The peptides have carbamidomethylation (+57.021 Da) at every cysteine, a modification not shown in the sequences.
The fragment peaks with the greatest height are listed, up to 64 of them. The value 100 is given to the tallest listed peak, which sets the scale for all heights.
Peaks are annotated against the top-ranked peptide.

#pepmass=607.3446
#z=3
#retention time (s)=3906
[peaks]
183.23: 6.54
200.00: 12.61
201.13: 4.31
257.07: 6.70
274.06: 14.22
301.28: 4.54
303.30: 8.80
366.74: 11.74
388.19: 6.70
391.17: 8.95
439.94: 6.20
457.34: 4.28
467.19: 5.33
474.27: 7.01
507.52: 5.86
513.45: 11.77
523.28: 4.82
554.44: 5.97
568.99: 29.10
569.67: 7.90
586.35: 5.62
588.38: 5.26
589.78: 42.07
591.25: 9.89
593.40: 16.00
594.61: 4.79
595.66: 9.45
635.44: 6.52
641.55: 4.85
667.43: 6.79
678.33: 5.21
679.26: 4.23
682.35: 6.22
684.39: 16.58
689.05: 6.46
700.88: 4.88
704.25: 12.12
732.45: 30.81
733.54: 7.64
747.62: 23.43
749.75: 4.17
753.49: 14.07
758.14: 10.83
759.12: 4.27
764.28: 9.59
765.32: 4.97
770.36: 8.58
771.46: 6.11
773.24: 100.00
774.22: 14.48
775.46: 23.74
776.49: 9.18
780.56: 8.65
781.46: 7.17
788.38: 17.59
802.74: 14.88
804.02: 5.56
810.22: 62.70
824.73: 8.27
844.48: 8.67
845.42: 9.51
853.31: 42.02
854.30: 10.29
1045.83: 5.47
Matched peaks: 303.30 [y2 +RK]; 507.52 [y4 +FG]; 635.44 [y5 +Q]; 732.45 [y6 +P]; 366.74 [y6²⁺]; 845.42 [y7 +L]; 568.99 [y10²⁺ +PPP]; 682.35 [y12²⁺ +KV]; 457.34 [b4]; 684.39 [b6 +KV]; 391.17 [b7²⁺ +P]; 439.94 [b8²⁺ +P]; 593.40 [b11²⁺ +PLP]; 667.43 [b6-NH3]; 753.49 [a7]; 733.54 [y6 13C]
Match: [Carbamyl]-GQDIKVPPPLPQFGRK
Match confidence: 0.50
Could also be: GQDIK[Carbamyl]VPPPLPQFGRK (prob. 0.10); something unlisted (prob. 0.40)
Localization is not certain.
Neutral mass: 1819.012 Da

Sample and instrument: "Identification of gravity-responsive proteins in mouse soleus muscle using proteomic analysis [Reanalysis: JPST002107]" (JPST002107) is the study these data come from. Species: Mus musculus. Experimental condition: strain: C57BL/6J; material: soleus muscle; treatment: spaceflight. Enzyme: trypsin. Instrument of acquisition: LTQ Orbitrap Elite. The fragment scans are low resolution (about ±0.5 m/z).